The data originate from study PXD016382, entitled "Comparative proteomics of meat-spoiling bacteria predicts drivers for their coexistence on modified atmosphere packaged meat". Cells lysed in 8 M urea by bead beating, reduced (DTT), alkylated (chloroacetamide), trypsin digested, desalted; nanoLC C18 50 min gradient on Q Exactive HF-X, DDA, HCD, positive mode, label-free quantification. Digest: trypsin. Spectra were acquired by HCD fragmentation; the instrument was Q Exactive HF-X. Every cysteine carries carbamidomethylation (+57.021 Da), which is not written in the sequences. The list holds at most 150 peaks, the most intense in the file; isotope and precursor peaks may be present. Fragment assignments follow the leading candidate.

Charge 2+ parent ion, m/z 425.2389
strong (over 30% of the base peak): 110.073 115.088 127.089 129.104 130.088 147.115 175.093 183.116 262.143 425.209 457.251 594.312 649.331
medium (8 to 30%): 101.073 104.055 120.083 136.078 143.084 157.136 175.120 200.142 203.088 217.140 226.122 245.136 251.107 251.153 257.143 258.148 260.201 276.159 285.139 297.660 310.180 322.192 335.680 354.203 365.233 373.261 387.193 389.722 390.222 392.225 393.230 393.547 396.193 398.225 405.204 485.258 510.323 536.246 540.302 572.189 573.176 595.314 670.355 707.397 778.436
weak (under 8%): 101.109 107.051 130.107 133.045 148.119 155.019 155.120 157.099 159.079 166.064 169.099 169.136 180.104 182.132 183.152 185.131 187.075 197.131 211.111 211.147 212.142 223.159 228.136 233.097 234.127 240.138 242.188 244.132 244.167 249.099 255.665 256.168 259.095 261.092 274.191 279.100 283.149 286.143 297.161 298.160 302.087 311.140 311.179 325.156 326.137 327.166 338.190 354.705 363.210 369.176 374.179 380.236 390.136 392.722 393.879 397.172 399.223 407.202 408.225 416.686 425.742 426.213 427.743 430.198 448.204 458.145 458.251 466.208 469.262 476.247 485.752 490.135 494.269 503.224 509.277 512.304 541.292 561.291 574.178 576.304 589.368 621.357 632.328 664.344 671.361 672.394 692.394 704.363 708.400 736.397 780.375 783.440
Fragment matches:
147.115 y1
310.180 y2
457.251 y3
594.312 y4
297.660 y4^2
707.397 y5
354.203 y5^2
778.436 y6
389.722 y6^2
143.084 b2
393.230 b4
540.302 b5
129.104 y1-H2O
130.088 y1-NH3
576.304 y4-H2O
115.088 a2
365.233 a4
512.304 a5
322.192 internal ALH
398.225 internal LHF
448.204 internal HFY
469.262 internal ALHF
561.291 internal LHFY
101.109 imm(K)
110.073 imm(H)
120.083 imm(F)
136.078 imm(Y)
130.107 y1-H2O isotope
148.119 y1 isotope
298.160 y4^2 isotope
354.705 y5^2 isotope
390.222 y6^2 isotope
458.251 y3 isotope
595.314 y4 isotope
708.400 y5 isotope
Best hit: AALHFYK (high, 99%)
Precursor mass error: +10.3 ppm
Matched intensity: 40%
Cleavages seen: 6 of 6
Taxon: Carnobacterium divergens
Precursor neutral mass: 848.463 Da
Likely also present: AMLMEEK (2+), giving b2 203.088, y2 276.159, y3 405.204, y4 536.246, y5 649.331, y6 780.375